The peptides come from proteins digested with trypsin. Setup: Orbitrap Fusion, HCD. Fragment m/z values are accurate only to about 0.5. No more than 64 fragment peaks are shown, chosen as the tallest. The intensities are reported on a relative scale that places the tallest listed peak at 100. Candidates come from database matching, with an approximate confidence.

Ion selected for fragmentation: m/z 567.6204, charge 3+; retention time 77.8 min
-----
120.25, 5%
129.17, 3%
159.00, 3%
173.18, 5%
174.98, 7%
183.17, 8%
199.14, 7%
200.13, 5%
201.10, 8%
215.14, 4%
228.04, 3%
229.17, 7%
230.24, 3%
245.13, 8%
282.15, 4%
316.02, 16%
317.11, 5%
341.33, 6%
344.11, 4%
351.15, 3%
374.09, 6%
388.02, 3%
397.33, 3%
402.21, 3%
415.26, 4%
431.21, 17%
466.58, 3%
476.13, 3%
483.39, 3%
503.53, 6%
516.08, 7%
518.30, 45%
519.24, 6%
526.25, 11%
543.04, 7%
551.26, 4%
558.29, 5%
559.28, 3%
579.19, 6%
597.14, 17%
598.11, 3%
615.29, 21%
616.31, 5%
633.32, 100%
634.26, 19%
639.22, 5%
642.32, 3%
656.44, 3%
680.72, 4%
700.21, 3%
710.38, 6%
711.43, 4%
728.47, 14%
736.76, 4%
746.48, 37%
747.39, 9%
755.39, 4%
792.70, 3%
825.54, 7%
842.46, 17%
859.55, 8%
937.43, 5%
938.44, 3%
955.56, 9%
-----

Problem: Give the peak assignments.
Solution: 431.21 -> y4+ | 518.30 -> y5+ | 633.32 -> y6+ | 746.48 -> y7+ | 859.55 -> y8+ | 201.10 -> b2+ | 415.26 -> b4+ | 615.29 -> b6+ | 842.46 -> b8+ | 955.56 -> b9+ | 282.15 -> b3-H2O+ | 597.14 -> b6-H2O+ | 710.38 -> b7-H2O+ | 173.18 -> a2+ | 526.25 -> b5-H2O+ or b10-H2O++ | 728.47 -> b7+ or b14++ | 519.24 -> y5+ 13C | 598.11 -> b6-H2O+ 13C | 634.26 -> y6+ 13C | 747.39 -> y7+ 13C

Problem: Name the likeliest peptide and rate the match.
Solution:
- EAVDEALNLLDSGQAR | 0.99

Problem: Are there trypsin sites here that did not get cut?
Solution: There are none.